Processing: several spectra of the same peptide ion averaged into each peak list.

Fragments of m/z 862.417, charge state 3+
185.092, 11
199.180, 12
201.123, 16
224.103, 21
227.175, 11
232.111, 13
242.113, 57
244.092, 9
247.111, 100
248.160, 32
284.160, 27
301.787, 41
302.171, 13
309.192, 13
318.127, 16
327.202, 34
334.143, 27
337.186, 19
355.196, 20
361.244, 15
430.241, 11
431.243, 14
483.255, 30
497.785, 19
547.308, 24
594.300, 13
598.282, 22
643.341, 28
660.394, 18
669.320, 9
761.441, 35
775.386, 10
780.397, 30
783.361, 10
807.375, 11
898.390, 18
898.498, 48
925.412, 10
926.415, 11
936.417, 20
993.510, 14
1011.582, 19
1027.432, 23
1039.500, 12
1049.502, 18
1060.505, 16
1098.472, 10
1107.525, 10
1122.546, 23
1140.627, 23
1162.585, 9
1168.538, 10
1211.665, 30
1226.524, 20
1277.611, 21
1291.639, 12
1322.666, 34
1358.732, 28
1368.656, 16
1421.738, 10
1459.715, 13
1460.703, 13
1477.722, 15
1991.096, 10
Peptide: PGSIQDANDEAQ[Deamidated]FAELHTLGELTK
Certainty: 0.99
Elemental formula: C111H173N29O42 | Calculated mass: 2584.2293 Da | Share of listed intensity explained: 45% | Organism: Escherichia coli
Identified fragments:
m/z 201.12: int SI
m/z 224.10: b3-H2O
m/z 242.11: b3
m/z 244.09: int QD
m/z 248.16: y2
m/z 327.20: a4
m/z 337.19: b4-H2O
m/z 355.20: b4
m/z 361.24: y3
m/z 483.26: b5
m/z 497.79: y9-NH3++
m/z 547.31: y5
m/z 598.28: b6
m/z 660.39: y6
m/z 669.32: b7
m/z 761.44: y7
m/z 783.36: b8
m/z 898.39: b9
m/z 898.50: y8
m/z 1011.58: y9
m/z 1027.43: b10
m/z 1098.47: b11
m/z 1140.63: y10
m/z 1211.67: y11
m/z 1358.73: y12

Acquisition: The sample was sourced from Escherichia coli. Fragment ions were generated by HCD.